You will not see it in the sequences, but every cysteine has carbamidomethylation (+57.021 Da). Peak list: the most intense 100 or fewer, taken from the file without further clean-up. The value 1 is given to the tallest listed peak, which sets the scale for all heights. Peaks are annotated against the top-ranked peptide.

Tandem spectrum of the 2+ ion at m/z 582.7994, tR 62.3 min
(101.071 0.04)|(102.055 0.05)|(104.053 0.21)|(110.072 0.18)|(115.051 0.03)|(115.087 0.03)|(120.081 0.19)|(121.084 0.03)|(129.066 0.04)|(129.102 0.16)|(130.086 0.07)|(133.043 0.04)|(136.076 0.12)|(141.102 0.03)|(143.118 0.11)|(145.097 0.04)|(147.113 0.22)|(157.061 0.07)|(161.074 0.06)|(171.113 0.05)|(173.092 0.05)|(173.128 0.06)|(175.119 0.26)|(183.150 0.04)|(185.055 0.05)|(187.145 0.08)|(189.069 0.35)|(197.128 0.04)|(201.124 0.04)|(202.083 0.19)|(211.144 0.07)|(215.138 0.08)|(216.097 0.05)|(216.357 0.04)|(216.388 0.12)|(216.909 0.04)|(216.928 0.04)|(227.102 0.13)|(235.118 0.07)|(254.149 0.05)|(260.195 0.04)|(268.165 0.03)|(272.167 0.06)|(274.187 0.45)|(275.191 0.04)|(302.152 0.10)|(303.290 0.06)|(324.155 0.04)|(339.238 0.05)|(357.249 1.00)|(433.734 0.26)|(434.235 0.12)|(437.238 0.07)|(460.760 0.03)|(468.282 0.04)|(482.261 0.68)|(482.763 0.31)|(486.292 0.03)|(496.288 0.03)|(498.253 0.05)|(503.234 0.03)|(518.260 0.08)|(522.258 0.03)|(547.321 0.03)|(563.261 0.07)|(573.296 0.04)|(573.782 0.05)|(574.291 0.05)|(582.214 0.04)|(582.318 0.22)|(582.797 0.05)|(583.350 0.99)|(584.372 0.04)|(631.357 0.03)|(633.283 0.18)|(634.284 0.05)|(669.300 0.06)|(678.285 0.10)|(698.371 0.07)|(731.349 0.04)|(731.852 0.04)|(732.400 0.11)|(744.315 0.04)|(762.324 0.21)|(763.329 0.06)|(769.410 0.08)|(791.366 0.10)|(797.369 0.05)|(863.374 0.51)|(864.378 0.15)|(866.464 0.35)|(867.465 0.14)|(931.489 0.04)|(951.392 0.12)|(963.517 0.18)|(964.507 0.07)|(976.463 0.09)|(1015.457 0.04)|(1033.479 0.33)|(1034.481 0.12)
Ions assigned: Imm-H (110.07), y(1) (175.12), b(2)-NH3 (185.06), b(2) (202.08), y(7)(2+) (433.73), y(7)(2+)+i (434.24), y(8)(2+) (482.26), y(8)(2+)+i (482.76), y(3) (498.25), prec-NH3(2+) (574.29), prec(2+) (582.80), y(5) (698.37), y(6) (769.41), y(7) (866.46), y(7)+i (867.47), y(8) (963.52)
Proposed peptide: SNPPASIHWR 99%
Error: +0.6 ppm
Matched intensity: 25%
Backbone bonds with an ion: 6 of 9
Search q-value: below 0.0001
From protein: Neural cell adhesion molecule 2 (NCAM2, O15394)
Position in protein: 426-435
Measured neutral mass: 1163.584 Da
Residues the ladder does not order: S1-N2, S6-I7, H8-W9
Looks chimeric with: MGLTEDEDVR [z=2] - b(2) (189.07), y(2) (274.19), b(3) (302.15), y(4) (518.26), y(5) (633.28), y(6) (762.32), y(7) (863.37), y(8) (976.46), y(9) (1033.48)

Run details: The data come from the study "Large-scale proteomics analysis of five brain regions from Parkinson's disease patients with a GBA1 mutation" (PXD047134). Sample organism: Homo sapiens. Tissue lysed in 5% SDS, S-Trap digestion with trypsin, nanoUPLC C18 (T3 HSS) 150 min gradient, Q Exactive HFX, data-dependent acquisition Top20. Sample details: material: brain tissue; clinical group: idiopathic Parkinson's disease. Protease for the digest: trypsin. MS2 fragmentation method: HCD.